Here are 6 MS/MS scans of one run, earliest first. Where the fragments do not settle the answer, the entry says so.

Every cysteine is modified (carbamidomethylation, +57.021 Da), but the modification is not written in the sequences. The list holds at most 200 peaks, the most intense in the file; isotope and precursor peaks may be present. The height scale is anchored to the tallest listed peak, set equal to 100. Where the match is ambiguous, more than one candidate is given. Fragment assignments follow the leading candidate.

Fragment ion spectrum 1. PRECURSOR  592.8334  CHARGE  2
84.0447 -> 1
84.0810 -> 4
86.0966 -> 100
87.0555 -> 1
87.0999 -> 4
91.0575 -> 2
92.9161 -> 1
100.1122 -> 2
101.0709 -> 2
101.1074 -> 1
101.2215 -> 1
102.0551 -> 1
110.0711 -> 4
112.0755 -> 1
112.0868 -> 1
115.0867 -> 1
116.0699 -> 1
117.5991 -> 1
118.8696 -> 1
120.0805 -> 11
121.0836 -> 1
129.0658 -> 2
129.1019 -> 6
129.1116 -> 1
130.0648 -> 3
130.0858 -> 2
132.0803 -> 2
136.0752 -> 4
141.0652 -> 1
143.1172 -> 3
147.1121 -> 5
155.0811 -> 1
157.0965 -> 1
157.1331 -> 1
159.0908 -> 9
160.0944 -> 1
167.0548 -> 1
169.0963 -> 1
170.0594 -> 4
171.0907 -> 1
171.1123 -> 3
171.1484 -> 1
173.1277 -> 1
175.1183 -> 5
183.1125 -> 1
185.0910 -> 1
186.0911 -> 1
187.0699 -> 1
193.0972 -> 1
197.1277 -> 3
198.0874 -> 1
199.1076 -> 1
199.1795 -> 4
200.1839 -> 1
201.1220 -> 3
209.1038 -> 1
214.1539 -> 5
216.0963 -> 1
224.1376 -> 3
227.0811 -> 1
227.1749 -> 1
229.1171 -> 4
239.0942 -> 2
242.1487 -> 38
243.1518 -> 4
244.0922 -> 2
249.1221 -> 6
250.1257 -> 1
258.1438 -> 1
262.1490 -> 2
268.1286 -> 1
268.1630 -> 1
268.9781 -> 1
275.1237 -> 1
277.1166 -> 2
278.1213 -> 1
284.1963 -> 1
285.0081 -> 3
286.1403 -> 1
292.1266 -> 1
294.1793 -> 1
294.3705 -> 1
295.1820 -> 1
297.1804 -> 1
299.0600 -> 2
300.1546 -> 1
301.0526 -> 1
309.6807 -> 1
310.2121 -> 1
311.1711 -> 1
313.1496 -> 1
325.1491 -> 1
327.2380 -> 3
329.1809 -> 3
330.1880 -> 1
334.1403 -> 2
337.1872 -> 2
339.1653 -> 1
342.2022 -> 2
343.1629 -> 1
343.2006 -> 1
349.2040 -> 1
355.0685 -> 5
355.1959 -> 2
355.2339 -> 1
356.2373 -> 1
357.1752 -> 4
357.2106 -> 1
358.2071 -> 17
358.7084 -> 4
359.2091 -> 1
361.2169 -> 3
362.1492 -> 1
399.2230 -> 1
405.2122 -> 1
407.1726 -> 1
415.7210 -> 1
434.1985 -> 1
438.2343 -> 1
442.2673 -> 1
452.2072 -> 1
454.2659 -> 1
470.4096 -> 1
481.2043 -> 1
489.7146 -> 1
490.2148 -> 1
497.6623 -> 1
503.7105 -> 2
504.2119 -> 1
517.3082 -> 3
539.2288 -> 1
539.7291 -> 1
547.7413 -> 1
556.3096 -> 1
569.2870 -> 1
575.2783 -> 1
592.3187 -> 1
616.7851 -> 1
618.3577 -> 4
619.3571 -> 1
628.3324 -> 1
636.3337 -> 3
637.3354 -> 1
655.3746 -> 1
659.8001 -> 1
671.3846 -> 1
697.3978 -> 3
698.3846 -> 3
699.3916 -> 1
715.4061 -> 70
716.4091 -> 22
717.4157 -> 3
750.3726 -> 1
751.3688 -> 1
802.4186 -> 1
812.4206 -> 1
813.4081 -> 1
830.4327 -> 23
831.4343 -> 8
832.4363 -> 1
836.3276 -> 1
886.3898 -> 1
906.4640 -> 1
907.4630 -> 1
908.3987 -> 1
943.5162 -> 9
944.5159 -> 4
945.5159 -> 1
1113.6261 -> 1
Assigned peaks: imm L/I = 86.0966 | imm L/I iso1 = 87.0999 | a2 = 101.0709 | imm R-NH3 = 112.0868 | b2 = 129.0658 | imm R = 129.1116 | internal GI-CO = 143.1172 | internal GI = 171.1123 | y1 = 175.1183 | internal PT = 199.1076 | internal II-CO = 199.1795 | internal II-CO iso1 = 200.1839 | internal ID-CO = 201.1220 | a3 = 214.1539 | b3-H2O = 224.1376 | internal II = 227.1749 | internal ID = 229.1171 | b3 = 242.1487 | b3 iso1 = 243.1518 | internal TK[+27.9949] = 258.1438 | y2 = 262.1490 | internal GII = 284.1963 | y5 2+ = 309.6807 | a4 = 327.2380 | internal PTK[+27.9949]-H2O = 337.1872 | internal IID = 342.2022 | y6-H2O 2+ = 349.2040 | internal PTK[+27.9949] = 355.1959 | b4 = 355.2339 | b4 iso1 = 356.2373 | internal TK[+27.9949]V = 357.2106 | y6 2+ = 358.2071 | y6 2+ iso1 = 358.7084 | y6 2+ iso2 = 359.2091 | y3 = 361.2169 | internal GIID = 399.2230 | y7 2+ = 415.7210 | internal PTK[+27.9949]V = 454.2659 | y4 = 517.3082 | y5 = 618.3577 | y5 iso1 = 619.3571 | y6-H2O = 697.3978 | y6-NH3 = 698.3846 | y6-NH3 iso1 = 699.3916 | y6 = 715.4061 | y6 iso1 = 716.4091 | y6 iso2 = 717.4157 | y7-H2O = 812.4206 | y7-NH3 = 813.4081 | y7 = 830.4327 | y7 iso1 = 831.4343 | y7 iso2 = 832.4363 | y8 = 943.5162 | y8 iso1 = 944.5159 | y8 iso2 = 945.5159 | y10 = 1113.6261
Top candidate: AGIIDPTK[+27.9949]VSR (0.90)

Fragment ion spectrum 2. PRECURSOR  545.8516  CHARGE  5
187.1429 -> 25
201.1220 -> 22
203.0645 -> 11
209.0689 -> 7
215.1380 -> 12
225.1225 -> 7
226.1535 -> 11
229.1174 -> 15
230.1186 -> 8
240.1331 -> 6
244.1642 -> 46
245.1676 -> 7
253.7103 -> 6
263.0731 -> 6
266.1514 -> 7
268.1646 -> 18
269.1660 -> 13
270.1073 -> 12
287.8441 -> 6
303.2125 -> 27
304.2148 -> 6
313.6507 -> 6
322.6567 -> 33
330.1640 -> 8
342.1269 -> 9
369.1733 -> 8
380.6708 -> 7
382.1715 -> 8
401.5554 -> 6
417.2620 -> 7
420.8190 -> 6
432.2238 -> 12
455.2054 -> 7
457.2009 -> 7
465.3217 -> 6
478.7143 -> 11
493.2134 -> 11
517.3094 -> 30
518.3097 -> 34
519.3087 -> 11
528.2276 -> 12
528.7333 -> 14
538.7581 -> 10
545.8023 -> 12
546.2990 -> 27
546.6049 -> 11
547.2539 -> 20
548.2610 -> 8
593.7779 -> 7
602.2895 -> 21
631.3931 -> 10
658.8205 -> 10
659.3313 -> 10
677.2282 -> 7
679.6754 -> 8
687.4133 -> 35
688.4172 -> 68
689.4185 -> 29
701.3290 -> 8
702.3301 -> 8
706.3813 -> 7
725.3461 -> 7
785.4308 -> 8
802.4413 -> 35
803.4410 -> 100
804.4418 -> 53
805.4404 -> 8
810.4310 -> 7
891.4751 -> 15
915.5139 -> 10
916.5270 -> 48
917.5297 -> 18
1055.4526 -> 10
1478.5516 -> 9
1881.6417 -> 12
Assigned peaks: b2 = 203.0645 | y2-H2O = 226.1535 | y2 = 244.1642 | y2 iso1 = 245.1676 | y6-H2O 2+ = 313.6507 | y6 2+ = 322.6567 | y4 = 432.2238 | b10 2+ = 528.2276 | b10 2+ iso1 = 528.7333 | y7 = 701.3290 | y7 iso1 = 702.3301 | b10 = 1055.4526
Top candidate: SDDGGKTWHAPGTKPEDLMGPDGMPK isolated at M+1 (0.60)

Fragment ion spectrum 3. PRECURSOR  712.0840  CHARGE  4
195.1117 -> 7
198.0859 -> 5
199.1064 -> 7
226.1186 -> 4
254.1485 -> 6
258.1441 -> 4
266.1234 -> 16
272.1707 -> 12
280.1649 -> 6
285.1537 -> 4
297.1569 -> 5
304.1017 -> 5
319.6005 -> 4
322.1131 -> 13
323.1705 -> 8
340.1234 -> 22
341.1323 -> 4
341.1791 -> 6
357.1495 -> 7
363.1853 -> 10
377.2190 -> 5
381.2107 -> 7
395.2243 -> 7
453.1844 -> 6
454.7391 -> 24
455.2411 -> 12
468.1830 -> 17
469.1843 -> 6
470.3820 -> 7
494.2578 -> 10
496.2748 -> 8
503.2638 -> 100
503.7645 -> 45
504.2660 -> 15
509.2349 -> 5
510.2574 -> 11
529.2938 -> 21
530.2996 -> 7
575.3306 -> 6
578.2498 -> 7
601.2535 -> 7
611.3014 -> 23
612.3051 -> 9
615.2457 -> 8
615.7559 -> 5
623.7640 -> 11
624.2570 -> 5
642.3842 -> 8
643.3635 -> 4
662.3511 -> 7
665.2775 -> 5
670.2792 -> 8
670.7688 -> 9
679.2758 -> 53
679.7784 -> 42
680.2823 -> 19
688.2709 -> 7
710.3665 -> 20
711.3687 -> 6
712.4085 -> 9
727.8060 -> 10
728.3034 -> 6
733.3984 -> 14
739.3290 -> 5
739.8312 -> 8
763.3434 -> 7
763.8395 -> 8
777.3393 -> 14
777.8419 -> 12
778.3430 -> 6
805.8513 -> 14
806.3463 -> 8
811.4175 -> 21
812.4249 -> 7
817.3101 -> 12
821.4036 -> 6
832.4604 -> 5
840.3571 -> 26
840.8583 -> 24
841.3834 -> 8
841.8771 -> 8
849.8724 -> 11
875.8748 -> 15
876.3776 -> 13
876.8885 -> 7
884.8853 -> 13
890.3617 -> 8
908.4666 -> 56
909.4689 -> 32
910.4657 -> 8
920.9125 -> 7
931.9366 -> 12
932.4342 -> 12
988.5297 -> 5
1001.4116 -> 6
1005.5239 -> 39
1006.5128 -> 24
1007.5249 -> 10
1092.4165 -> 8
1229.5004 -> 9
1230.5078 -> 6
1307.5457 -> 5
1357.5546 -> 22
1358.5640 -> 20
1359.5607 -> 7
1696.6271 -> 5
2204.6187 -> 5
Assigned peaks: internal PP = 195.1117 | internal PT = 199.1064 | internal QP = 226.1186 | internal PVG = 254.1485 | y2-H2O = 258.1441 | internal HQ = 266.1234 | b3-H2O = 322.1131 | b3 = 340.1234 | internal PVGS = 341.1791 | y3 = 363.1853 | b11 3+ = 453.1844 | y8 2+ = 454.7391 | y8 2+ iso1 = 455.2411 | b4 = 468.1830 | b4 iso1 = 469.1843 | y9-H2O 2+ = 494.2578 | internal PPTVT = 496.2748 | y9 2+ = 503.2638 | y9 2+ iso1 = 503.7645 | y9 2+ iso2 = 504.2660 | y4 = 510.2574 | y5 = 611.3014 | y5 iso1 = 612.3051 | b10 2+ = 615.2457 | b11-H2O 2+ = 670.2792 | b11-NH3 2+ = 670.7688 | b11 2+ = 679.2758 | b11 2+ iso1 = 679.7784 | b11 2+ iso2 = 680.2823 | b6 = 688.2709 | y6 = 710.3665 | y6 iso1 = 711.3687 | b12 2+ = 727.8060 | b12 2+ iso1 = 728.3034 | b13 2+ = 777.3393 | b13 2+ iso1 = 777.8419 | b13 2+ iso2 = 778.3430 | b14 2+ = 805.8513 | b14 2+ iso1 = 806.3463 | y7 = 811.4175 | y7 iso1 = 812.4249 | b7 = 817.3101 | b15-H2O 2+ = 840.3571 | b15-H2O 2+ iso1 = 840.8583 | b16-H2O 2+ = 875.8748 | b16-H2O 2+ iso1 = 876.3776 | b16 2+ = 884.8853 | y8 = 908.4666 | y8 iso1 = 909.4689 | y8 iso2 = 910.4657 | y9 = 1005.5239 | b10 = 1229.5004 | b10 iso1 = 1230.5078 | b11 = 1357.5546 | b11 iso1 = 1358.5640 | b11 iso2 = 1359.5607
Top candidate: DSHQGYEFQHQPVGSAAPPTVTFSEK isolated at M+1 (0.99)

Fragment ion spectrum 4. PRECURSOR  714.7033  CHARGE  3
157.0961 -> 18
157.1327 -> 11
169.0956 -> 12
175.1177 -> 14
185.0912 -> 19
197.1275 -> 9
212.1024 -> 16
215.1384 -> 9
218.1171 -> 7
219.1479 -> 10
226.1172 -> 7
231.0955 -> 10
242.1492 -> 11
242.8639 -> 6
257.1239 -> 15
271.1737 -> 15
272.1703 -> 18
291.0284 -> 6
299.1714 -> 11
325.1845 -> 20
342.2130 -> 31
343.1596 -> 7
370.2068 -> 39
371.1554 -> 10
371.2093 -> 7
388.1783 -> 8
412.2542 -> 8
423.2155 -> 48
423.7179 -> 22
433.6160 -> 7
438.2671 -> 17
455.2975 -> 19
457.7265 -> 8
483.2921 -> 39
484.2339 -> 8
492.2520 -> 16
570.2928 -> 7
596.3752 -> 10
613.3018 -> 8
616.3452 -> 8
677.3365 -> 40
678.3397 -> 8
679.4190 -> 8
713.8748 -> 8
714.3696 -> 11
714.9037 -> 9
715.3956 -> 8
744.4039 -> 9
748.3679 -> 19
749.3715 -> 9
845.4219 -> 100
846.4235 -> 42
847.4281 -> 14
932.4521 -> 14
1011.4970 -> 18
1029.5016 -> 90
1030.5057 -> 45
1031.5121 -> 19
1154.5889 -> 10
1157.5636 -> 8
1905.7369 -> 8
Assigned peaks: internal PS-CO = 157.0961 | internal PA = 169.0956 | y1 = 175.1177 | internal PS = 185.0912 | internal IT-H2O = 197.1275 | internal IT = 215.1384 | y3 2+ = 218.1171 | internal QP = 226.1172 | internal TE = 231.0955 | internal AGL = 242.1492 | b4 = 257.1239 | y2 = 272.1703 | internal GAGL = 299.1714 | a5 = 342.2130 | b5 = 370.2068 | b5 iso1 = 371.2093 | y8 2+ = 423.2155 | y8 2+ iso1 = 423.7179 | a6 = 455.2975 | y9-H2O 2+ = 457.7265 | b6 = 483.2921 | y4 = 492.2520 | b7 = 596.3752 | y6 = 677.3365 | y6 iso1 = 678.3397 | b8-H2O = 679.4190 | parent 3+ = 714.3696 | y7 = 748.3679 | y7 iso1 = 749.3715 | y8 = 845.4219 | y8 iso1 = 846.4235 | y8 iso2 = 847.4281 | y9 = 932.4521 | y10-H2O = 1011.4970 | y10 = 1029.5016 | y10 iso1 = 1030.5057 | y10 iso2 = 1031.5121 | y11 = 1157.5636
Top candidate: AGAGLIITEGTQPSPAGQGYPR isolated at M+1 (0.99)

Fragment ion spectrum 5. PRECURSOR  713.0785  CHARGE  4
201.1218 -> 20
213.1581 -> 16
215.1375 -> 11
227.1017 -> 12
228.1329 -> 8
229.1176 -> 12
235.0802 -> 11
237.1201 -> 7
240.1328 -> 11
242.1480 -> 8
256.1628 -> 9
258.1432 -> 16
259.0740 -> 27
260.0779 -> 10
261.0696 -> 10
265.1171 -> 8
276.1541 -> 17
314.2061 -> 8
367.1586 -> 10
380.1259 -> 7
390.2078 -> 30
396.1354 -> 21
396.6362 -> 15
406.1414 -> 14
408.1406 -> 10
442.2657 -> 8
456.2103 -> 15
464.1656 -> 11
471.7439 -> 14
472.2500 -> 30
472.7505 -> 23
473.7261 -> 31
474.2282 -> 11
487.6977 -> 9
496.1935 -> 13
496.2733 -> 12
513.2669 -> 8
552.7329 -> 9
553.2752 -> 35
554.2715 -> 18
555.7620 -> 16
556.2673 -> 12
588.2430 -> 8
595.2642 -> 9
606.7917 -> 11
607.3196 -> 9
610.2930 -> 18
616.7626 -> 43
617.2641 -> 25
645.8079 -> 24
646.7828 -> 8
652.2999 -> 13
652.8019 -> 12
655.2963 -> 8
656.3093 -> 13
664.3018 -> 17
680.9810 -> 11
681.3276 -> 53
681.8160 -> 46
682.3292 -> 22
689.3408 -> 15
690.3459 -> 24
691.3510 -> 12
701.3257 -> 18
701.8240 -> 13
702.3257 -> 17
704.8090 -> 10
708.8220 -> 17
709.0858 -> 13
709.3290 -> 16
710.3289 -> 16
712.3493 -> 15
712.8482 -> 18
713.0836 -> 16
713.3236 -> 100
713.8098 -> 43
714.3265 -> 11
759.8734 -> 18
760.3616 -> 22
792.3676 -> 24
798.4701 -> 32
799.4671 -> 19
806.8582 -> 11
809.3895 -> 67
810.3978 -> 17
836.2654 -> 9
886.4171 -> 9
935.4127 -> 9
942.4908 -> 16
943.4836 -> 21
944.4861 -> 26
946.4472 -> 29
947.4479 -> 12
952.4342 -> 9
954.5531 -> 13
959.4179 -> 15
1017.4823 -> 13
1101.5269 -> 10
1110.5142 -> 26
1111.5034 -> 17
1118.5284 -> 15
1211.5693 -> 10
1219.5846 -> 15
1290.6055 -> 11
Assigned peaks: internal IS = 201.1218 | b2 = 215.1375 | internal LN = 228.1329 | internal DI = 229.1176 | internal LQ = 242.1480 | internal ISL = 314.2061 | y4 = 390.2078 | b7 2+ = 396.1354 | b7 2+ iso1 = 396.6362 | internal ISLQ = 442.2657 | y8 2+ = 473.7261 | y8 2+ iso1 = 474.2282 | b9 2+ = 496.1935 | b10 2+ = 552.7329 | y5 = 553.2752 | y11 2+ = 610.2930 | b11 2+ = 616.7626 | b11 2+ iso1 = 617.2641 | y12 2+ = 645.8079 | y6-NH3 = 664.3018 | b19 3+ = 680.9810 | y6 = 681.3276 | y6 iso1 = 682.3292 | y13-H2O 2+ = 701.3257 | y13-H2O 2+ iso1 = 701.8240 | y13-H2O 2+ iso2 = 702.3257 | parent-NH3 4+ = 708.8220 | parent 4+ = 713.0836 | y14 2+ = 759.8734 | y7-NH3 = 792.3676 | b15-H2O 2+ = 806.8582 | y7 = 809.3895 | y7 iso1 = 810.3978 | y8 = 946.4472 | y8 iso1 = 947.4479 | b18 2+ = 952.4342 | y9 = 1017.4823 | y10 = 1118.5284 | y11 = 1219.5846 | y12 = 1290.6055
Top candidate: TLNHGDDISLQVVEATTAHQQYGTGR, carrying a calcium ion in place of two protons (+37.947 Da) at an undetermined site (0.90)

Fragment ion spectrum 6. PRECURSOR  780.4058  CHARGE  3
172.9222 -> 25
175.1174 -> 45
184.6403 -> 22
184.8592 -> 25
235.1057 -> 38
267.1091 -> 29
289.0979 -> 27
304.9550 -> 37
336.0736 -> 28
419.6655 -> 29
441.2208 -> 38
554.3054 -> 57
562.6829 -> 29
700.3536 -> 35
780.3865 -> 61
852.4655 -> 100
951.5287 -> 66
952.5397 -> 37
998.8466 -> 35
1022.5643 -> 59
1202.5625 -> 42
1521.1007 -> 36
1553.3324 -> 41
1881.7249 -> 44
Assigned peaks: y1 = 175.1174 | internal HE = 267.1091 | y3 = 441.2208 | y4 = 554.3054 | y7 = 852.4655 | y8 = 951.5287 | y8 iso1 = 952.5397 | y9 = 1022.5643 | b12 = 1202.5625
Top candidate: TKADESPVTSADLAVNAILHER isolated at M+2 (0.90)

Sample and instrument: The sample under study is from Nitrospira moscoviensis. Protease: trypsin. For these measurements the instrument was Q Exactive.